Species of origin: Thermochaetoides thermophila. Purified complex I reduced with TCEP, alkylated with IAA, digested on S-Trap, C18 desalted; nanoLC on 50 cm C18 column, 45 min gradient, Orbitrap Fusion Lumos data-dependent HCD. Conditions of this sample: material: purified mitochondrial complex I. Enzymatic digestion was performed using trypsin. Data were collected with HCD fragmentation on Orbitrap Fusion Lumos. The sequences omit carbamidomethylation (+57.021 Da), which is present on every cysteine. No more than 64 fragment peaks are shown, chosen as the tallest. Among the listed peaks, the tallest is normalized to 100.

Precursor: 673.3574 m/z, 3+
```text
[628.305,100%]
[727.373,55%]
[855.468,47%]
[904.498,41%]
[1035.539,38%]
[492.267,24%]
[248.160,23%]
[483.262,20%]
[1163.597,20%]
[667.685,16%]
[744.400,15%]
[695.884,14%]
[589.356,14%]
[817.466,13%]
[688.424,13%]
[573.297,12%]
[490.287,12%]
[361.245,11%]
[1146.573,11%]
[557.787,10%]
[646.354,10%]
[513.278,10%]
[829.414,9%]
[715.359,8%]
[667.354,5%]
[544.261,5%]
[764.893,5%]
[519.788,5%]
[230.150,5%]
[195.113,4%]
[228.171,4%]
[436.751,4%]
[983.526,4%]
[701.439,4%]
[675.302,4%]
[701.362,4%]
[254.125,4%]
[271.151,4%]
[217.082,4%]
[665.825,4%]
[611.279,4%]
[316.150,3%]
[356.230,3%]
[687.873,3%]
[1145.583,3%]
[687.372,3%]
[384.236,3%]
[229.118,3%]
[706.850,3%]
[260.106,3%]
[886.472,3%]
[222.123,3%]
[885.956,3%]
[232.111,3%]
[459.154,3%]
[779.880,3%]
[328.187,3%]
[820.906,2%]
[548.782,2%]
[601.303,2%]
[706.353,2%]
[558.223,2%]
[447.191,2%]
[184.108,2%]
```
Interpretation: NRIEDVKQMSEVVEITK
Posterior probability: 0.99
Modifications: none
Precursor error: -0.5 ppm
Intensity explained: 94%
Cleavages seen: 14 of 16
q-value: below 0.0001
Protein match: ATP synthase subunit 4 (CTHT_0003360, G0RZL3)
Protein positions: 141-157
Protein's organism: Chaetomium thermophilum
Precursor neutral mass: 2017.050 Da
Order taken from the database: N1-R2, T16-K17
Identified fragments: 628.31 is b5, 727.37 is b6, 855.47 is b7, 904.50 is y8, 1035.54 is y9, 492.27 is b8^2+, 248.16 is y2, 483.26 is b8-18^2+, 1163.60 is y10, 667.69 is parent-17^3+, 744.40 is y13-18^2+, 695.88 is y12^2+, 589.36 is y5, 817.47 is y7, 688.42 is y6, 573.30 is y10-18^2+, 490.29 is y4, 361.25 is y3, 1146.57 is y10-17, 557.79 is b9^2+, 646.35 is y11^2+, 513.28 is b4, 829.41 is b14^2+, 715.36 is b12^2+, 667.35 is parent-18^3+, 764.89 is b13^2+, 230.15 is y2-18, 228.17 is internal-VK, 983.53 is b8, 254.13 is b2-17, 271.15 is b2, 217.08 is internal-SE, 665.83 is b11^2+, 611.28 is b5-17, 316.15 is internal-SEV, 356.23 is internal-VKQ, 687.87 is y12-17^2+ isotope, 1145.58 is y10-18, 687.37 is y12-17^2+, 384.24 is b3, 229.12 is internal-EV, 706.85 is b12-17^2+, 260.11 is internal-QM, 885.96 is b15^2+, 232.11 is internal-QM-28, 328.19 is internal-EVV, 820.91 is b14-17^2+, 548.78 is b9-18^2+, 601.30 is b10^2+, 706.35 is b12-18^2+, 447.19 is internal-MSEV, 184.11 is b3-17^2+